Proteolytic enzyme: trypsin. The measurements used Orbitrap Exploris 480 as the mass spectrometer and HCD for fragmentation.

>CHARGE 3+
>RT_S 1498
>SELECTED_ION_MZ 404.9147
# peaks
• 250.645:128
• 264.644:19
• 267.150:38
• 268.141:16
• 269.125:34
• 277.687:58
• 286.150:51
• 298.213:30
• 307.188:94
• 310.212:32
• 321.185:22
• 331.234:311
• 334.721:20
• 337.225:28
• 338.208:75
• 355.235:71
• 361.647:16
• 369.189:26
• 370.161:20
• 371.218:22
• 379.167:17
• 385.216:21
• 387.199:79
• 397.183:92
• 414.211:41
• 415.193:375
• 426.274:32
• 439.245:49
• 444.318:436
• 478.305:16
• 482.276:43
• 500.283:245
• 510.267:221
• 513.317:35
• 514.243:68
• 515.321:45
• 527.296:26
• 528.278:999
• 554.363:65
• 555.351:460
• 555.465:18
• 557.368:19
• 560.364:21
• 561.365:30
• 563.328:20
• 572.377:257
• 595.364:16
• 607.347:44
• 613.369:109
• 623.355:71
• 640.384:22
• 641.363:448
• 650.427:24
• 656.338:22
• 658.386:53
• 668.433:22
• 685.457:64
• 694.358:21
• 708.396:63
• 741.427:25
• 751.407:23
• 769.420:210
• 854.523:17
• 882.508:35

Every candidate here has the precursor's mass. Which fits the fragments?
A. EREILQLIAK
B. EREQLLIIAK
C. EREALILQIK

Option: A; peptide: EREILQLIAK.

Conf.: almost certain
Peak identities:
264.644  b4++
268.141  b2-H2O
269.125  b2-NH3
286.150  b2
298.213  LIA internal
321.185  b5++
331.234  y3
334.721  y6-NH3++
355.235  ILQ internal
385.216  b6++
387.199  a3
397.183  b3-H2O
415.193  b3
426.274  QLIA internal
444.318  y4
500.283  a4
510.267  b4-H2O
528.278  b4
555.351  y5-NH3
572.377  y5
613.369  a5
623.355  b5-H2O
641.363  b5
668.433  y6-NH3
685.457  y6
741.427  a6
751.407  b6-H2O
769.420  b6
882.508  b7